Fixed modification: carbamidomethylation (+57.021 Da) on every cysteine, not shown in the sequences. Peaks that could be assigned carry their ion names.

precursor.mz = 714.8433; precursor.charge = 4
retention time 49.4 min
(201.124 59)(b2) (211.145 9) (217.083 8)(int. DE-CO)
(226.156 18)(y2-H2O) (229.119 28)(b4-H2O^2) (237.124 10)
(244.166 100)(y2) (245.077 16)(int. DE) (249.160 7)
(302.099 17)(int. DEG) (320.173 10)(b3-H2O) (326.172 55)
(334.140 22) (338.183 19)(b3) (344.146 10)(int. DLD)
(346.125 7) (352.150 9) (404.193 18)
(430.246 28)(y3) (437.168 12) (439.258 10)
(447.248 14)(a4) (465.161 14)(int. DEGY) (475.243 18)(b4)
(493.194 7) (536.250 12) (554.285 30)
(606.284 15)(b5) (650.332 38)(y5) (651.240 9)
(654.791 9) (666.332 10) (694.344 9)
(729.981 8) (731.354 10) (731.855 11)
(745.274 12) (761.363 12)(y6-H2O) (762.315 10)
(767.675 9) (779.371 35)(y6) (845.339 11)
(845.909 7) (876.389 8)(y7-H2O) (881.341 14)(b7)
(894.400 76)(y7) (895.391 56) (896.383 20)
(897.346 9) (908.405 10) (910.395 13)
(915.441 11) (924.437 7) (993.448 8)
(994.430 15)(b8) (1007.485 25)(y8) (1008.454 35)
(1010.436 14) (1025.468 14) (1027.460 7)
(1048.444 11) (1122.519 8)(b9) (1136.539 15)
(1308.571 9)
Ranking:
1) LSHHMCDLKP[Oxidation]LDLDGTLDEGYWPK 0.80
2) LSHHM[Oxidation]CDLKPLDLDGTLDEGYWPK 0.20
Source protein: Basic juvenile hormone-suppressible protein 1 (LOC113509921, A0A6J1WF64)
Location: 288-311
Taxon: Galleria mellonella
Observed mass: 2855.344 Da

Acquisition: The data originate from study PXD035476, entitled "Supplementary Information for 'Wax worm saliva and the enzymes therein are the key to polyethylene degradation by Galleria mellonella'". Species: Galleria mellonella. Recorded for this sample: material: saliva; time: larva; medium: beeswax. Peptides were generated by digestion with trypsin. Which instrument? Q Exactive HF.